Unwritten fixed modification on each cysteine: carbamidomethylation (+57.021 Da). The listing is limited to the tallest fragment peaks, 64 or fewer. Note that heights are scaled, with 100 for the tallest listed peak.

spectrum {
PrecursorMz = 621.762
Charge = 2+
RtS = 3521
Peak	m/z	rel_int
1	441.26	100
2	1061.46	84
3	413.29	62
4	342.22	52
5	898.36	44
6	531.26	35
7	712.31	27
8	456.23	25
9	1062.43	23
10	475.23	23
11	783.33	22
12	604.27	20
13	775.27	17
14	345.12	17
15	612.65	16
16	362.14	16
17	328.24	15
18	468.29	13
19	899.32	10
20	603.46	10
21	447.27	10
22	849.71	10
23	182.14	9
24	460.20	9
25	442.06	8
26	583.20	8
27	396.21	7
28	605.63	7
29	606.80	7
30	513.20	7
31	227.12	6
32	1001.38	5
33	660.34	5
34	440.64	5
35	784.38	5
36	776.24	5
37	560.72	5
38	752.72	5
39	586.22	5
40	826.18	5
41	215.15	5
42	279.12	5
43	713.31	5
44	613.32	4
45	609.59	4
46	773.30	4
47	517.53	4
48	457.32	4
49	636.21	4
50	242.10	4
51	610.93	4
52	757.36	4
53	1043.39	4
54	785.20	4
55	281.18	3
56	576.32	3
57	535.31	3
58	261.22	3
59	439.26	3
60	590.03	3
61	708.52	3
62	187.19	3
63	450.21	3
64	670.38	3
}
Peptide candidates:
* LQPEDEADYY, 0.99
Modified residues: none
Elemental formula: C55H75N11O22
Explained intensity: 45%
Specificity: one end was not made by the enzyme
Ion assignments:
y1 182.14
b2 242.10
y2 345.12
b4-H2O 450.21
y3 460.20
b4 468.29
y4-H2O 513.20
y4 531.26
b5 583.20
p-H2O^2+ 612.65
y5 660.34
b6 712.31
b6 13C 713.31
y6-H2O 757.36
y6 775.27
y6 13C 776.24
b7 783.33
b7 13C 784.38
b8 898.36
b8 13C 899.32
y8 1001.38
b9-H2O 1043.39
b9 1061.46
b9 13C 1062.43

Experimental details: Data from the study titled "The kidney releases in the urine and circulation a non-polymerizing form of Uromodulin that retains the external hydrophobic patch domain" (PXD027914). Derived from Homo sapiens. Experimental condition: method: Orbitrap Fusion Lumos, chymotrypsin digest, CID. The digestion used chymotrypsin. Frag. method: CID. Fragment m/z values are accurate only to about 0.5.